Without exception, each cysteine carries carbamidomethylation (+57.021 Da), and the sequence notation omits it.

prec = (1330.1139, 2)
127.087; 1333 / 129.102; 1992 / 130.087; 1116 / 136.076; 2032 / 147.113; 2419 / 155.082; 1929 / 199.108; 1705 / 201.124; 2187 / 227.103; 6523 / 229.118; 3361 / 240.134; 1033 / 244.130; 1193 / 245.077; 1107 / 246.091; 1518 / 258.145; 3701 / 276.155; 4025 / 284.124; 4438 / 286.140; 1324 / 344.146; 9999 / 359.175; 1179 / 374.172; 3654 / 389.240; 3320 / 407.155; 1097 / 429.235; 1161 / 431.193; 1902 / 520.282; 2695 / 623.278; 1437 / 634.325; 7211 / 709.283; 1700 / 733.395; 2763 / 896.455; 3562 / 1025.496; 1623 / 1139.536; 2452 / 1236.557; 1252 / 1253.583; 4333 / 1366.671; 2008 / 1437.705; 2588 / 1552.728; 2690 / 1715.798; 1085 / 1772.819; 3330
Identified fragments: 147.11 y1; 276.16 y2; 389.24 y3; 520.28 y4; 634.33 y5; 733.40 y6; 896.46 y7; 1025.50 y8; 1139.54 y9; 1253.58 y10; 1366.67 y11; 1437.71 y12; 1552.73 y13; 1715.80 y14; 1772.82 y15; 229.12 b2; 344.15 b3; 129.10 y1-H2O; 130.09 y1-NH3; 258.15 y2-H2O; 1236.56 y10-NH3; 201.12 a2; 127.09 internal GP-CO; 155.08 internal GP; 199.11 internal PE-CO; 227.10 internal PE; 245.08 internal ED; 246.09 internal NM; 284.12 internal GPE; 286.14 internal DLG; 359.18 internal NMI; 374.17 internal PEF; 407.16 internal NEY; 431.19 internal GPEF; 709.28 internal PEFGYD; 136.08 imm. Y
Match: VEDLGPEFGYDALNNEYVNMIEK
Match confidence: 0.99
Elemental formula: C118H175N27O41S; Theoretical neutral mass: 2658.2159 Da; Precursor mass error: -1.0 ppm; Share of listed intensity explained: 95%; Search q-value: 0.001; Order not fixed by the main ion series: V1-E2, L4-F8

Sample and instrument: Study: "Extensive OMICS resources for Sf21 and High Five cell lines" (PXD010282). The study's record names Spodoptera frugiperda and Trichoplusia ni. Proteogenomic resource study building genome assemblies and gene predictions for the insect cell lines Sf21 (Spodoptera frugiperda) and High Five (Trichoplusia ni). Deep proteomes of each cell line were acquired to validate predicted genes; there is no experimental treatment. Proteins were cut into peptides with trypsin. Processing: isotope clusters collapsed and converted to charge 1; other peaks left as measured.